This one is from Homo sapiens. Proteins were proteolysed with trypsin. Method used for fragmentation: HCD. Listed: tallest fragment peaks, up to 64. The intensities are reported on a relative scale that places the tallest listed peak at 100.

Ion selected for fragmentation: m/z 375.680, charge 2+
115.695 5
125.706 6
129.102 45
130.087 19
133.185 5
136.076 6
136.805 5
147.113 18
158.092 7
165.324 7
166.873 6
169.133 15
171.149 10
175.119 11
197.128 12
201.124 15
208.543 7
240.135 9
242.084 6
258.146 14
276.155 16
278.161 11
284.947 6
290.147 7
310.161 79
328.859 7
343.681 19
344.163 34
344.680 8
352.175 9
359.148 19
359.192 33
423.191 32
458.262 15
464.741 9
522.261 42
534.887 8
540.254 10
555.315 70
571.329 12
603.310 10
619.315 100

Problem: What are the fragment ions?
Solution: 147.11 -> y1 | 276.16 -> y2 | 423.19 -> y3 | 522.26 -> y4 | 619.32 -> y5 | 310.16 -> y5 2+ | 129.10 -> y1-H2O | 130.09 -> y1-NH3 | 258.15 -> y2-H2O | 359.19 -> y3-CH4SO | 458.26 -> y4-CH4SO | 555.32 -> y5-CH4SO | 278.16 -> y5-CH4SO 2+ | 343.68 -> prec-CH4SO 2+ | 169.13 -> PV-CO internal | 197.13 -> PV internal | 344.16 -> PVM[+15.9949] internal

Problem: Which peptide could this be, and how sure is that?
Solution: MPVM[+15.9949]EK - 99%